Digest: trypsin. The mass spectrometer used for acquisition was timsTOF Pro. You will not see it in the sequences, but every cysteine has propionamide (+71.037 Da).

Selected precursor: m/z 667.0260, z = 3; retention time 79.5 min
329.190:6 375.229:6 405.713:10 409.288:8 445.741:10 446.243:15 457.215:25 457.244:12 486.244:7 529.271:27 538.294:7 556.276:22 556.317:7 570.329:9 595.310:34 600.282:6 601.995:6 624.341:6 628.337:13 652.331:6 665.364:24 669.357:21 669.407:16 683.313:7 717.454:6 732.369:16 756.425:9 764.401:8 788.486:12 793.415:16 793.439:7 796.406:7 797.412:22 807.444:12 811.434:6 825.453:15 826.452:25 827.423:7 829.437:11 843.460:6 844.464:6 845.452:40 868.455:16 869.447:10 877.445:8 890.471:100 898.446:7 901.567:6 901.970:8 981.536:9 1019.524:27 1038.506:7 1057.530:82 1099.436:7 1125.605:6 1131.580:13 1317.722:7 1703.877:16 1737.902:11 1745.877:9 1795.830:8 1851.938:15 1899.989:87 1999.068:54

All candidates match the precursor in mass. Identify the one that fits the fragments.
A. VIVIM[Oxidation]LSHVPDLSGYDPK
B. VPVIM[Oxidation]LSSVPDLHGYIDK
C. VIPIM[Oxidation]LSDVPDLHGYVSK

Chosen: B (VPVIM[Oxidation]LSSVPDLHGYIDK). How many b and y ions match? 1 for A, 16 for B and 2 for C.

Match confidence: 99%
Peaks accounted for: 1899.989 [y_17] | 1057.530 [y_9] | 1999.068 [p] | 845.452 [y_7] | 595.310 [y_5] | 529.271 [y_9++] | 669.407 [b_6] | 732.369 [y_6] | 1703.877 [y_15] | 825.453 [b_8-H2O] | 1737.902 [b_16] | 570.329 [internal-PVIM[Oxidation]L] | 756.425 [b_7] | 409.288 [b_4] | 901.970 [y_16++] | 556.317 [b_5] | 538.294 [y_4] | 683.313 [internal-PDLHGY] | 375.229 [y_3] | 844.464 [b_8 isotope] | 843.460 [b_8]
Apparently also in the isolation window: AQQEVLQALEPQVDYLR/3 at m/z 667.36, with 556.276 [b_5] | 665.364 [y_5] | 669.357 [b_6] | 797.412 [b_7] | 868.455 [b_8] | 890.471 [y_7] | 981.536 [b_9] | 1019.524 [y_8]